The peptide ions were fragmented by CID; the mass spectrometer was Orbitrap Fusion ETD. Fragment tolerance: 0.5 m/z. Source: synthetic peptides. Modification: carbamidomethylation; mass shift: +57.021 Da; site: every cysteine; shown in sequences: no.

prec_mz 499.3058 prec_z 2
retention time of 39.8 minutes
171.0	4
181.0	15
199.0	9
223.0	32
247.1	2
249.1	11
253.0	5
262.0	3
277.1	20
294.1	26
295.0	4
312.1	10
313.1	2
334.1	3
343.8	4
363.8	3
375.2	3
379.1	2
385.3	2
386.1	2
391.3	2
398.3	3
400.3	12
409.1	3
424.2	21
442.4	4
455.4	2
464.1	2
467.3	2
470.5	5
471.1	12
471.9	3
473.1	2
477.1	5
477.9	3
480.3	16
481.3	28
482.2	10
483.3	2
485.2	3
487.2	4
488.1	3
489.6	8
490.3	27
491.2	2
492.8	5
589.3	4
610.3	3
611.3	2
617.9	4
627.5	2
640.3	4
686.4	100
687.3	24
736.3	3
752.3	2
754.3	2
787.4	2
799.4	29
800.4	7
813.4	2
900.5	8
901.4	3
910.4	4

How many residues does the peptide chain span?
The peptide is 9 residues long.

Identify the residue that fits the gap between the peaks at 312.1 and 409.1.
It works out to 97.0, which fits proline (P) (residue mass 97.1).

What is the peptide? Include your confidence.
PTLPTLLSR
Confidence: very strong

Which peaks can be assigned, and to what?
a2 171.0; b2-18 181.0; b2 199.0; y2 262.0; b3-18 294.1; b3 312.1; y3 375.2; y7^2 400.3; b4 409.1; y4-17 471.1; prec-18^2 490.3; y5 589.3; y6 686.4; y6+i 687.3; b7 736.3; y7 799.4; y7+i 800.4; y8 900.5; y8+i 901.4

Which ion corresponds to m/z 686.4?
At m/z 686.4: y6, corresponding to the last 6 residues (PTLLSR), charge 1+.

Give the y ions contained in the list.
y2, y3, y5, y6, y7 and y8.